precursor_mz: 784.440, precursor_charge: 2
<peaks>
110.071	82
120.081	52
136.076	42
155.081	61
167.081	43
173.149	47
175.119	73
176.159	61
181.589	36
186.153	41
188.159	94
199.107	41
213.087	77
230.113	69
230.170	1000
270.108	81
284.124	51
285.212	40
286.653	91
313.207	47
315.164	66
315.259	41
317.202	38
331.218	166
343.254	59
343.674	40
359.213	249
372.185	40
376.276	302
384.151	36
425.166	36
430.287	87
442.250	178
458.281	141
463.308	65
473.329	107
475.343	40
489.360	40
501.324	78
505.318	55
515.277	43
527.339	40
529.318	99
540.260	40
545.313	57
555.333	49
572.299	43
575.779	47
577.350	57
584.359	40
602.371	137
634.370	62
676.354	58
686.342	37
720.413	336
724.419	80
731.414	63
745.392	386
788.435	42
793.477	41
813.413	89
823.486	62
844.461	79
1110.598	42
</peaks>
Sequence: (+229.16)-EVATDVFNSK(+229.16)
Est. probability: 99%
Runners-up: none found
Monoisotopic mass: 1566.8659 Da
Matched intensity: 49%
Backbone bonds with an ion: 8 of 9
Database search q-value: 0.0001
Observed mass: 1566.865 Da
Peak labels: 120.081: imm F; 230.170: whole tag; 331.218: a1; 359.213: b1; 376.276: y1; 430.287: a2; 458.281: b2; 463.308: y2; 501.324: a3; 529.318: b3; 577.350: y3; 724.419: y4; 745.392: b5; 823.486: y5; 844.461: b6; 1110.598: y8

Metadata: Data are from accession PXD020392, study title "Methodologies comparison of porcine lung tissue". This sample is of Sus scrofa domesticus origin. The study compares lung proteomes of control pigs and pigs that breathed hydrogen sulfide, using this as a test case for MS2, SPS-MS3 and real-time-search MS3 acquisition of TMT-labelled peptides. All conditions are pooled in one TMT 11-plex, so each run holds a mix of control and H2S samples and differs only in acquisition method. Conditions of this sample: material: lung tissue; tmt mix: control and hydrogen sulfide inhalation lung samples; fraction: fraction 4. Digest: trypsin. Acquired on Orbitrap Fusion Lumos with HCD.